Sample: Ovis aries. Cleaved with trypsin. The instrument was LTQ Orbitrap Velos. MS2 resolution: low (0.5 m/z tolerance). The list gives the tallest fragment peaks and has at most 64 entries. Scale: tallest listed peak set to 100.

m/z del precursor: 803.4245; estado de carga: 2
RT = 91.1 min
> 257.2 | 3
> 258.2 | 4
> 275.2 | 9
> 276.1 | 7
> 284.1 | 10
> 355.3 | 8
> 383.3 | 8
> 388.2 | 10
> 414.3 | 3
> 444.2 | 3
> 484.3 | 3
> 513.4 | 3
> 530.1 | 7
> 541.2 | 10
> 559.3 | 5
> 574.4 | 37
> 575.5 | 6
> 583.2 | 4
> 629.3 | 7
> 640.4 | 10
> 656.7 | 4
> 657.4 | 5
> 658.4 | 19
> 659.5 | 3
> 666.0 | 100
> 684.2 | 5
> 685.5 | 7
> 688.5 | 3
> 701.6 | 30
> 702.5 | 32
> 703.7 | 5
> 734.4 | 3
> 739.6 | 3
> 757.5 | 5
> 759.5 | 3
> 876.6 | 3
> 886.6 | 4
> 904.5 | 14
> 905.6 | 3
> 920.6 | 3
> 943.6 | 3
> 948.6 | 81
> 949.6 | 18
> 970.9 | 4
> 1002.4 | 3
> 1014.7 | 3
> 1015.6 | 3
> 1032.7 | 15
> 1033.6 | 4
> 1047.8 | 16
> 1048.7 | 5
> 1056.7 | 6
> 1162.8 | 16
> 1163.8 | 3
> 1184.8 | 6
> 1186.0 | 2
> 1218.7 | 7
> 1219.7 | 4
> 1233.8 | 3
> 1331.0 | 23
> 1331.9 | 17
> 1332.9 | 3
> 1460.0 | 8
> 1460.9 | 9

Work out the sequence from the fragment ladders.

Since the precursor at m/z 803.4245 has charge 2+, its neutral mass is 1604.834 Da.

In the y series, reading runs from the C-terminus and begins at water plus a proton (19.018):
y2 275.2: +256.2 = tentatively K/Q + K/Q
y3 388.2: +113.0 = L/I
y4 574.4: +186.2 = W
y5 702.5: +128.1 = K/Q
y7 948.6: +246.1 = a gap consistent with D + M, or F + V, or M(+15.99) + V
y8 1047.8: +99.2 = V
y9 1162.8: +115.0 = D
y10 1233.8: +71.0 = A
y11 1331.0: +97.2 = P
Taking the last y ion from MH+ leaves 274.8 = a gap consistent with C(+57.02) + D, or F + K/Q, or K/Q + M(+15.99)

b series, read from the N-terminus, starting from a proton (1.007):
b 444.2: +443.2 = a gap, not read here
b 559.3: +115.1 = D
b 658.4: +99.1 = V
b 904.5: +246.1 = a gap consistent with D + M, or F + V, or M(+15.99) + V
b 1032.7: +128.2 = K/Q
b 1218.7: +186.0 = W
b 1460.0: +241.3 = a gap consistent with K/Q + L/I
Whole peptide (MH+, less water) minus the last b ion: 127.8 = K/Q

From b 1460.0, y 275.2 and the neutral mass: 128.4 = K/Q

The steps fix [274.8 Da]PADV[246.1 Da](K/Q)WL(K/Q)(K/Q), where a mass stands for residues that they leave open. L = Leu or Ile.

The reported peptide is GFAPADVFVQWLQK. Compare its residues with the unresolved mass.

The gap of 274.8 is GFA, calculated 275.127.
The gap of 246.1 is FV, calculated 246.137.
Peptide mass: 1604.835 Da (calculated).

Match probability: 99%
Fragment ions: {"y2-H2O": 257.2, "y2": 275.2, "b4-H2O": 355.3, "y3": 388.2, "b5": 444.2, "b6-H2O": 541.2, "b6": 559.3, "y4": 574.4, "y4+i": 575.5, "b7-H2O": 640.4, "b7": 658.4, "b7+i": 659.5, "y11(2+)": 666.0, "y5-NH3": 685.5, "y12(2+)": 701.6, "y5": 702.5, "y5+i": 703.7, "a9": 876.6, "b9-H2O": 886.6, "b9": 904.5, "b9+i": 905.6, "y7": 948.6, "y7+i": 949.6, "b10-H2O": 1014.7, "b10-NH3": 1015.6, "b10": 1032.7, "b10+i": 1033.6, "y8": 1047.8, "y8+i": 1048.7, "y9": 1162.8, "y9+i": 1163.8, "b11": 1218.7, "b11+i": 1219.7, "y10": 1233.8, "y11": 1331.0, "y11+i": 1331.9, "b13": 1460.0, "b13+i": 1460.9}